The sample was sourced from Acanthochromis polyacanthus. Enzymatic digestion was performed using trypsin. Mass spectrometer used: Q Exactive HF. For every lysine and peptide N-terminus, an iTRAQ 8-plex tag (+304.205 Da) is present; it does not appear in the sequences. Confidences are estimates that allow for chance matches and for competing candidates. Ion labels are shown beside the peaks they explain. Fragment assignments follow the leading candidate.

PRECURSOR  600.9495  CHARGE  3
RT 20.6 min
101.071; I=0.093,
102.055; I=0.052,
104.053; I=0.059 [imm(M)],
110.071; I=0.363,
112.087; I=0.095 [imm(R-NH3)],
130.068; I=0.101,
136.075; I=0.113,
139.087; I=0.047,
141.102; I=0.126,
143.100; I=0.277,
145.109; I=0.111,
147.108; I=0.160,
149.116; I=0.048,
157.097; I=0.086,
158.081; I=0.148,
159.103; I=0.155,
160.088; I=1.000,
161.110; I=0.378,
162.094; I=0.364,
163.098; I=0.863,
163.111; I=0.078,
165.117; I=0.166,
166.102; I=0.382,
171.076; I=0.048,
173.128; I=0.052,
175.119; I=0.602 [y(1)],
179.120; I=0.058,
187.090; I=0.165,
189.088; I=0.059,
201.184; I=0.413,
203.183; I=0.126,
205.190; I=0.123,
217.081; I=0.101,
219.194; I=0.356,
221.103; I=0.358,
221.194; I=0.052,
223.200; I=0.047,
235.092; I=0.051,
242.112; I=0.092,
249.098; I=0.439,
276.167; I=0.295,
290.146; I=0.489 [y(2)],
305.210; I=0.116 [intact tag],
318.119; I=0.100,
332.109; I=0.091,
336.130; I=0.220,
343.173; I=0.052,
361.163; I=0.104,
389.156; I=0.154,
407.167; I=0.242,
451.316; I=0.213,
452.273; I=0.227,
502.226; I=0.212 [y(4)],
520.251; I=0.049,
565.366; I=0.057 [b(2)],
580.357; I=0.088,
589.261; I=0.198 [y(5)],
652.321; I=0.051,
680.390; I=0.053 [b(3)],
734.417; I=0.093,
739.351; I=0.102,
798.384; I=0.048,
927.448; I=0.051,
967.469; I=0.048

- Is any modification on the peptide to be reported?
  None to report.

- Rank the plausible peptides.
  1) FLDDTANMSPDDR (prob. 99%)

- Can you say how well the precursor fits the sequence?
  The error is -2.0 ppm relative to the theoretical m/z of 600.9507.

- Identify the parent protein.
  Ubiquitin carboxyl-terminal hydrolase (A0A3Q1EFY5), residues 114 to 126 (not unique: other genes encoding it, 4).

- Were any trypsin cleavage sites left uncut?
  The peptide contains none.